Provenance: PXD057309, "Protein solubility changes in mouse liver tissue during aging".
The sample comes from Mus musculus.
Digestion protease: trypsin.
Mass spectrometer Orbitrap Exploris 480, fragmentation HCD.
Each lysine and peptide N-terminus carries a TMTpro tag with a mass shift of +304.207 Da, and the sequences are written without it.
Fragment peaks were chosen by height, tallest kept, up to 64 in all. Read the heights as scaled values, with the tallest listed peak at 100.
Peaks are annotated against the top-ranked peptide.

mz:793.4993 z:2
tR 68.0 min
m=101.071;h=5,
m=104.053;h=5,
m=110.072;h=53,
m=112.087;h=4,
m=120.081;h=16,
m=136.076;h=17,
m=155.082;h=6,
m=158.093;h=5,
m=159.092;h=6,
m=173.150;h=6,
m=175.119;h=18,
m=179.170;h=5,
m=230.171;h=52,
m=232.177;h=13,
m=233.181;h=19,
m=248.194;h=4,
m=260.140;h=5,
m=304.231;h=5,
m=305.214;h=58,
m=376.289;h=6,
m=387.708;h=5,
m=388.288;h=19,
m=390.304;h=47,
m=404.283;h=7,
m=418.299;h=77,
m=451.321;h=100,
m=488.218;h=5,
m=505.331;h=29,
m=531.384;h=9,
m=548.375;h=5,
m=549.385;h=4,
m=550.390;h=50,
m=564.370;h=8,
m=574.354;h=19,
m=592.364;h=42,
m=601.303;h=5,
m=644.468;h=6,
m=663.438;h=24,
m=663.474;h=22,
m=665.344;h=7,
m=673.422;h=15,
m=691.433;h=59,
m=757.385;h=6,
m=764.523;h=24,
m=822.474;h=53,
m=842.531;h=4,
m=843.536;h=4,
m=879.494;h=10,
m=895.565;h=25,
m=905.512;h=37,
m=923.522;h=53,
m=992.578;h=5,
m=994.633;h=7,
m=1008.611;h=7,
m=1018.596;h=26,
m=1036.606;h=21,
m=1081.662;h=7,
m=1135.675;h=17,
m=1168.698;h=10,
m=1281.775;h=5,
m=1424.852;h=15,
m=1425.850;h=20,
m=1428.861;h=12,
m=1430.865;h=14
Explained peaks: 451.321 (y1), 550.390 (y2), 663.474 (y3), 764.523 (y4), 895.565 (y5), 994.633 (y6), 1081.662 (y7), 1168.698 (y8), 418.299 (b1), 505.331 (b2), 592.364 (b3), 691.433 (b4), 822.474 (b5), 923.522 (b6), 1036.606 (b7), 1135.675 (b8), 574.354 (b3-H2O), 673.422 (b4-H2O), 905.512 (b6-H2O), 1018.596 (b7-H2O), 390.304 (a1), 564.370 (a3), 663.438 (a4), 1008.611 (a7), 104.053 (Imm-M), 305.214 (cleaved tag)
Likeliest peptide: LSSVMTIVK
Est. probability: 99%
Other possibilities: none
PTMs: only the fixed ones; Elemental formula: C59[13C]14H130N12[15N]4O19S; Theoretical neutral mass: 1584.9770 Da; Intensity explained: 67%; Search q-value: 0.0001; Source protein: rRNA methyltransferase 3, mitochondrial (Mrm3, Q5ND52); Neutral mass: 1584.984 Da; Order not shown by the fragments: none